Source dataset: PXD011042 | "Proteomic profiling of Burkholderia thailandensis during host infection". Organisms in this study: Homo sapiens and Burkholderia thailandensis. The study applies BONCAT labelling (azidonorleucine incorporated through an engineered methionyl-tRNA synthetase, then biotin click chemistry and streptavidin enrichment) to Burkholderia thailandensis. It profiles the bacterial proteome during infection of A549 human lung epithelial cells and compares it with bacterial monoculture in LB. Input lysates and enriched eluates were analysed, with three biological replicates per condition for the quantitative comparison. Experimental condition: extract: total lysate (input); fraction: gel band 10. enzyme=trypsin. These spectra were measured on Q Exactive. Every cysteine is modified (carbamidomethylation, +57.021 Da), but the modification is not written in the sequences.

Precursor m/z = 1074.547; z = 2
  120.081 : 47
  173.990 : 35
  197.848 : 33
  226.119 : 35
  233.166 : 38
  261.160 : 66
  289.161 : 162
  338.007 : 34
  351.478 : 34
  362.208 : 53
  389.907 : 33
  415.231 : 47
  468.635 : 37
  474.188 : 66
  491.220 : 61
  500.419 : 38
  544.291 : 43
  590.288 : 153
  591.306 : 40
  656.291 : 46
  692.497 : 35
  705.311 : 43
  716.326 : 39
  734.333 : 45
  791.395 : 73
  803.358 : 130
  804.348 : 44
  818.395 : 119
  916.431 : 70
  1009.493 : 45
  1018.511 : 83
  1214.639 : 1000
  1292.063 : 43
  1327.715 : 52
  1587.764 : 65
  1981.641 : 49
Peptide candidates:
1) IFTAEGDSIPVTVLDVSDNR - 99%
Mods: none; Formula: C93H150N24O34; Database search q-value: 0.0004; Source protein: Large ribosomal subunit protein uL3 (rplC, Q2SU27); Taxon: Burkholderia thailandensis
Labelled peaks: F immonium 120.081 | a2+ 233.166 | b2+ 261.160 | y2+ 289.161 | b3+ 362.208 | b4-H2O+ 415.231 | y4-NH3+ 474.188 | y4+ 491.220 | y5+ 590.288 | y6+ 705.311 | b7-H2O+ 716.326 | b7+ 734.333 | b8-H2O+ 803.358 | y7+ 818.395 | b9-H2O+ 916.431 | y19-NH3++ 1009.493 | y9+ 1018.511 | y11+ 1214.639 | y12+ 1327.715